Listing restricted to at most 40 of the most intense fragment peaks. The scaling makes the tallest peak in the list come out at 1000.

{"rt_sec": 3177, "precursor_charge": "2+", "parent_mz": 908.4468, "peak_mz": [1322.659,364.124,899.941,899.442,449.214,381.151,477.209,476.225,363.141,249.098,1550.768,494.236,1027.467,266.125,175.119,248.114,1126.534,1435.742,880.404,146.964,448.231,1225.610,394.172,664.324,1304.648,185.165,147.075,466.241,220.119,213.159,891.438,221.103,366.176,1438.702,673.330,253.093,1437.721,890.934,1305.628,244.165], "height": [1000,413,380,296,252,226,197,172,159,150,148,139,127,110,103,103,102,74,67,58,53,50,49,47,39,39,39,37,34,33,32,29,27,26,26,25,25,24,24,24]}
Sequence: QHDIPVVFSESTVSDR - 99%
Mods: none; Chemical formula: C78H122N22O28; Calculated monoisotopic mass: 1814.8799 Da; Precursor mass error: -0.5 ppm; Share of listed intensity explained: 86%; Protein: Periplasmic solute binding protein (Pden_1259, A1B1H0); Location: 236-251; Neutral mass: 1814.879 Da; Order not fixed by the main ion series: Q1-H2, S9-E10, S11-D15
Ion assignments: 175.119 -> y1, 248.114 -> b2-H2O, 249.098 -> b2-NH3, 253.093 -> int HD, 266.125 -> b2, 363.141 -> b3-H2O, 364.124 -> b3-NH3, 366.176 -> int HDI, 381.151 -> b3, 466.241 -> a4, 476.225 -> b4-H2O, 477.209 -> b4-NH3, 494.236 -> b4, 664.324 -> y6, 673.330 -> b6-NH3, 880.404 -> y8, 899.442 -> parent-H2O^2, 899.941 -> parent-NH3^2, 1027.467 -> y9, 1126.534 -> y10, 1225.610 -> y11, 1304.648 -> y12-H2O, 1305.628 -> y12-NH3, 1322.659 -> y12, 1435.742 -> y13, 1550.768 -> y14

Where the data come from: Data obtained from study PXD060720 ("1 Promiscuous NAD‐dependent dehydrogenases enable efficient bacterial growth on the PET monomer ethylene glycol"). The sample originates from Paracoccus denitrificans SD1. Experimental condition: material: cells. The digesting enzyme was trypsin. MS instrument: Orbitrap Exploris 480 | fragmentation: HCD.